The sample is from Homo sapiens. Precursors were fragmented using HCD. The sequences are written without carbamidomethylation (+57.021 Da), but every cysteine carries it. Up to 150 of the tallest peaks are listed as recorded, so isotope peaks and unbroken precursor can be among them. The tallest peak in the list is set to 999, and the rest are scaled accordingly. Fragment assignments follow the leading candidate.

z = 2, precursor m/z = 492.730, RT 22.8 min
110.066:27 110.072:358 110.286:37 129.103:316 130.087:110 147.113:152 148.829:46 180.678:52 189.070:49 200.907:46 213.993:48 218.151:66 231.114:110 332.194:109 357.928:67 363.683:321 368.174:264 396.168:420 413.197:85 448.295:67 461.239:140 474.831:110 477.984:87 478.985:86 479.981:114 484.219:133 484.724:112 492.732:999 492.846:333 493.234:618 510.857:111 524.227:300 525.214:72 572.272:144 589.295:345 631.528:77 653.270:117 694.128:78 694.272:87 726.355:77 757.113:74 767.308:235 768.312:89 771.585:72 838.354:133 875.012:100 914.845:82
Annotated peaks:
imm. H: 110.072
y1-H2O: 129.103
y1-NH3: 130.087
y1: 147.113
y2: 218.151
a2: 231.114
y3: 332.194
y6++: 363.683
a3: 368.174
b3: 396.168
FHQ internal: 413.197
y4: 461.239
precursor-NH3++: 484.219
precursor-NH3++ M+1: 484.724
precursor++: 492.732
precursor++ M+1: 493.234
b4: 524.227
y5-NH3: 572.272
y5: 589.295
b5: 653.270
y6: 726.355
b6: 767.308
b6 M+1: 768.312
b7: 838.354
Top candidate: (-17.03)-QFHQENAK
Confidence: 0.90
Alternatives: none
Modifications: cyclisation to pyroglutamate on the N-terminus | Bonds covered: 6 of 7 | Taxon: Homo sapiens | Precursor neutral mass: 983.445 Da | Stretches of unproven order: Q1-F2